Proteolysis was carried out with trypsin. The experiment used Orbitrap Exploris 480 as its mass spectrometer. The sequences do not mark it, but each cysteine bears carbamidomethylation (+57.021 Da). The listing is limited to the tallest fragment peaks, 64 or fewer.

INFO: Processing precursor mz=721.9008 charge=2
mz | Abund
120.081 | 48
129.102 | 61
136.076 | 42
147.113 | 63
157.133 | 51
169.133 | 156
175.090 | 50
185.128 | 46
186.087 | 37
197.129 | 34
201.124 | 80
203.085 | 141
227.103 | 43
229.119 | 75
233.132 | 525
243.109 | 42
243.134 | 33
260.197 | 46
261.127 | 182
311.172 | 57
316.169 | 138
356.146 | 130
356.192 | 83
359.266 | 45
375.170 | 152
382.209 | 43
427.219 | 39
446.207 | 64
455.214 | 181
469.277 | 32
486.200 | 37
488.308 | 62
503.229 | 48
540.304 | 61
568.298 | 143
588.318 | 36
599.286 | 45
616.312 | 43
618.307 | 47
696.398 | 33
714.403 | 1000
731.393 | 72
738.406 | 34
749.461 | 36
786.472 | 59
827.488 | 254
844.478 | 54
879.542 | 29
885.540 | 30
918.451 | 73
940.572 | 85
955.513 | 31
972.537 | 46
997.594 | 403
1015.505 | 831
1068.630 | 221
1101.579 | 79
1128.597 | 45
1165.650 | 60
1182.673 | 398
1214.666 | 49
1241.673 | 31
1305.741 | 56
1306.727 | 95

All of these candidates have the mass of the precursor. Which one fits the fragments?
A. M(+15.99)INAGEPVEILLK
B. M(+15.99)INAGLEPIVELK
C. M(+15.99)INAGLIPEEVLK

Choice C, M(+15.99)INAGLIPEEVLK.

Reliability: 0.99
Interpreted peaks: 714.403 -> y6, 233.132 -> a2, 997.594 -> y9, 1182.673 -> y11, 827.488 -> y7, 1068.630 -> y10, 261.127 -> b2, 455.214 -> int(PEEV), 375.170 -> b3, 568.298 -> int(PEEVL), 356.146 -> int(PEE), 940.572 -> y8, 356.192 -> int(INAG), 201.124 -> int(EV-28), 229.119 -> int(EV), 446.207 -> b4, 147.113 -> y1, 488.308 -> y4, 129.102 -> y1-18, 1165.650 -> y11-17, 311.172 -> b3-64, 503.229 -> b5, 260.197 -> y2, 359.266 -> y3, 599.286 -> b6-17, 382.209 -> b4-64, 227.103 -> int(PE), 616.312 -> b6, 243.109 -> int(NAG), 186.087 -> int(NA), 486.200 -> b5-17, 588.318 -> a6, 197.129 -> b2-64, 696.398 -> y6-18